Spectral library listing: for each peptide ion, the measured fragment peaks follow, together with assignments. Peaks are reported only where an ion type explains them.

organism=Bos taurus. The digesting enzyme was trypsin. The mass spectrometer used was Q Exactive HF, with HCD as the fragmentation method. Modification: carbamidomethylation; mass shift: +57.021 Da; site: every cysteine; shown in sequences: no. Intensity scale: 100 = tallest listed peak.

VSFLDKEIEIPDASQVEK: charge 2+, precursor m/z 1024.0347
120.081	22	imm. F
129.102	28	y1-H2O+
147.113	20	y1+
235.107	20	SF internal
258.145	14	y2-H2O+
276.155	14	y2+
284.124	13	PDA internal
316.165	34	b3-H2O+
334.176	16	b3+
375.222	12	y3+
486.256	11	y4-NH3+
499.214	12	PDASQ internal
562.286	12	b5+
590.310	11	y5+
598.283	12	PDASQV internal
661.348	23	y6+
801.413	15	b7-H2O+
819.422	33	b7+
873.431	100	y8+
932.508	22	b8+
986.509	26	y9+
1015.501	17	prec-NH3++
1061.541	25	b9+
1115.552	34	y10+
1174.638	30	b10+
1228.640	29	y11+
1357.686	25	y12+
1439.715	33	b13-H2O+
1600.801	10	y14+
Posterior probability: 99%